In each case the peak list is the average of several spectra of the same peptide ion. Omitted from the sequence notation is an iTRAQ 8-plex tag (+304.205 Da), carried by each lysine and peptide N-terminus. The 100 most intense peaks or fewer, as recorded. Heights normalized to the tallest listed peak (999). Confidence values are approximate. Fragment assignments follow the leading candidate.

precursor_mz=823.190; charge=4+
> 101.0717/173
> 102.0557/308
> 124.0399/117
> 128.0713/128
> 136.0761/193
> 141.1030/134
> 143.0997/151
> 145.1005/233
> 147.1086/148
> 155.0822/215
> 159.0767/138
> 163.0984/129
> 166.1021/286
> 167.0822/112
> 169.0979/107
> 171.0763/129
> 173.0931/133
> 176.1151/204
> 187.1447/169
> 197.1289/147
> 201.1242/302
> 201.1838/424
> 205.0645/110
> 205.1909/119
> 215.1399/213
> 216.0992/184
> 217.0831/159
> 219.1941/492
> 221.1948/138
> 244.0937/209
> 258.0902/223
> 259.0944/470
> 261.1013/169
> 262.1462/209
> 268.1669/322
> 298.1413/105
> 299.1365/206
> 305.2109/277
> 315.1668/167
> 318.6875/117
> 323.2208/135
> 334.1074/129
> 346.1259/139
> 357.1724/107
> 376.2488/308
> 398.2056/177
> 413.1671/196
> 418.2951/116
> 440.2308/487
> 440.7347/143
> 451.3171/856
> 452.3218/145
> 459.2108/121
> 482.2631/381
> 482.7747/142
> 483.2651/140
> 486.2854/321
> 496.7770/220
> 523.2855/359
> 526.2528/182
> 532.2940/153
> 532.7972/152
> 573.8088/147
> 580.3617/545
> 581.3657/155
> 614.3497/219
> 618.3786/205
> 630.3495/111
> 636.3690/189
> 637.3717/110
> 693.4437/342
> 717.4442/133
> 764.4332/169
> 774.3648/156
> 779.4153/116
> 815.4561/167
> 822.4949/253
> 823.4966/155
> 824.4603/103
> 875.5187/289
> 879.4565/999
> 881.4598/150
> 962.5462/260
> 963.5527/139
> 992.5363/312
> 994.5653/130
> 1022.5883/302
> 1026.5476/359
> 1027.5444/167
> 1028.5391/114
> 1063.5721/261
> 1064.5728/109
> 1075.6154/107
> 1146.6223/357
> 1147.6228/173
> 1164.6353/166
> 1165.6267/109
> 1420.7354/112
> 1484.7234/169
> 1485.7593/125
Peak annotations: 451.3171 y1+ +K, 580.3617 y2+ +E, 693.4437 y3+ +L, 1026.5476 y6+ +GM[+15.9949]E, 1484.7234 y10+, 376.2488 b1+ +A, 523.2855 b2+ +M[+15.9949], 636.3690 b3+ +L, 764.4332 b4+ +Q, 879.4565 b5+ +D, 992.5363 b6+ +I, 1063.5721 b7+ +A, 1164.6353 b8+ +T, 962.5462 y6-CH4SO+, 1075.6154 y7-CH4SO+, 1420.7354 y10-CH4SO+, 815.4561 b5-CH4SO+, 1146.6223 b8-H2O+, 216.0992 TGG internal, 315.1668 GGTV internal, 334.1074 GM[+15.9949]E internal, 346.1259 SEE internal, 357.1724 LQD internal, 459.2108 ISEE internal, 101.0717 imm(Q), 102.0557 imm(E), 305.2109 cleaved tag, 452.3218 y1+ iso1, 581.3657 y2+ iso1, 637.3717 b3+ iso1, 963.5527 y6-CH4SO+ iso1, 1027.5444 y6+ iso1, 1028.5391 y6+ iso2, 1064.5728 b7+ iso1, 1147.6228 b8-H2O+ iso1, 1165.6267 b8+ iso1
Rank 1: AM[+15.9949]LQDIATLTGGTVISEEIGM[+15.9949]ELEK
Assignment confidence: 0.99
Modifications: oxidation on M2 and oxidation on M21
Chemical formula: C127[13C]14H241N33[15N]2O49S2
Intensity explained: 42%
From protein: Chaperonin GroEL (groEL, P0A6F5)
Protein's organism: Escherichia coli

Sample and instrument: The biological source of the sample is Escherichia coli. Fragment ions were generated by HCD.